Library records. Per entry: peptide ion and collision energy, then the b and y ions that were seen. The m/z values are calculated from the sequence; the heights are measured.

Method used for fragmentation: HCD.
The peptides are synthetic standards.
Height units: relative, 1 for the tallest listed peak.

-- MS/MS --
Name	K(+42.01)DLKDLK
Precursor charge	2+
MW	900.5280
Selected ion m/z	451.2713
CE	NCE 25
| idx | mz | relative abundance | ion |
| ---: | ---: | ---: | ---: |
| 1 | 147.113 | 0.16 | y1 |
| 2 | 260.197 | 0.84 | y2 |
| 3 | 286.140 | 0.09 | b2 |
| 4 | 375.224 | 0.03 | y3 |
| 5 | 399.224 | 0.06 | b3 |
| 6 | 503.319 | 0.03 | y4 |
| 7 | 527.319 | 0.04 | b4 |
| 8 | 616.403 | 0.08 | y5 |
| 9 | 642.346 | 1.00 | b5 |
| 10 | 731.430 | 0.06 | y6 |
| 11 | 755.430 | 0.12 | b6 |

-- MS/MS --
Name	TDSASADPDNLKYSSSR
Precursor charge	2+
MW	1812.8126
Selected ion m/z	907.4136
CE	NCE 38
| idx | mz | relative abundance | ion |
| ---: | ---: | ---: | ---: |
| 1 | 175.119 | 0.07 | y1 |
| 2 | 217.082 | 0.27 | b2 |
| 3 | 262.151 | 0.03 | y2 |
| 4 | 304.114 | 0.19 | b3 |
| 5 | 349.183 | 0.05 | y3 |
| 6 | 375.151 | 0.03 | b4 |
| 7 | 436.215 | 0.19 | y4 |
| 8 | 462.183 | 0.03 | b5 |
| 9 | 477.754 | 0.04 | y8(2+) |
| 10 | 535.267 | 0.03 | y9(2+) |
| 11 | 583.794 | 0.29 | y10(2+) |
| 12 | 599.278 | 0.28 | y5 |
| 13 | 641.307 | 0.03 | y11(2+) |
| 14 | 720.342 | 0.03 | y13(2+) |
| 15 | 727.373 | 0.25 | y6 |
| 16 | 840.457 | 0.08 | y7 |
| 17 | 954.500 | 0.31 | y8 |
| 18 | 1069.527 | 0.08 | y9 |
| 19 | 1166.580 | 1.00 | y10 |
| 20 | 1281.607 | 0.11 | y11 |
| 21 | 1352.644 | 0.07 | y12 |
| 22 | 1439.676 | 0.07 | y13 |

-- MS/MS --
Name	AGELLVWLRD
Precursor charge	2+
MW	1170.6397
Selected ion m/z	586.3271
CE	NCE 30
| idx | mz | relative abundance | ion |
| ---: | ---: | ---: | ---: |
| 1 | 129.066 | 0.15 | b2 |
| 2 | 258.108 | 0.52 | b3 |
| 3 | 290.146 | 0.11 | y2 |
| 4 | 371.193 | 0.37 | b4 |
| 5 | 403.230 | 0.16 | y3 |
| 6 | 484.277 | 0.17 | b5 |
| 7 | 583.345 | 0.05 | b6 |
| 8 | 589.309 | 0.76 | y4 |
| 9 | 688.378 | 1.00 | y5 |
| 10 | 769.424 | 0.01 | b7 |
| 11 | 801.462 | 0.72 | y6 |
| 12 | 914.546 | 0.23 | y7 |
| 13 | 1043.588 | 0.02 | y8 |
| 14 | 1100.610 | 0.03 | y9 |

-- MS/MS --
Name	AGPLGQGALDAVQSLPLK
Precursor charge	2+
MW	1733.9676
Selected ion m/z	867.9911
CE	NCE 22
| idx | mz | relative abundance | ion |
| ---: | ---: | ---: | ---: |
| 1 | 147.113 | 0.05 | y1 |
| 2 | 226.119 | 0.14 | b3 |
| 3 | 339.203 | 0.14 | b4 |
| 4 | 357.250 | 0.86 | y3 |
| 5 | 396.224 | 0.19 | b5 |
| 6 | 470.334 | 0.10 | y4 |
| 7 | 524.283 | 0.33 | b6 |
| 8 | 557.366 | 0.14 | y5 |
| 9 | 581.304 | 0.05 | b7 |
| 10 | 652.341 | 0.14 | b8 |
| 11 | 685.424 | 0.19 | y6 |
| 12 | 698.893 | 0.05 | y14(2+) |
| 13 | 765.425 | 0.19 | b9 |
| 14 | 784.493 | 0.10 | y7 |
| 15 | 803.962 | 1.00 | y16(2+) |
| 16 | 832.473 | 0.10 | y17(2+) |
| 17 | 855.530 | 0.14 | y8 |
| 18 | 880.452 | 0.10 | b10 |
| 19 | 970.557 | 0.33 | y9 |
| 20 | 1050.558 | 0.14 | b12 |
| 21 | 1083.641 | 0.33 | y10 |
| 22 | 1154.678 | 0.19 | y11 |
| 23 | 1178.616 | 0.10 | b13 |
| 24 | 1211.699 | 0.67 | y12 |
| 25 | 1265.648 | 0.05 | b14 |
| 26 | 1339.758 | 0.19 | y13 |
| 27 | 1378.733 | 0.33 | b15 |
| 28 | 1396.779 | 0.48 | y14 |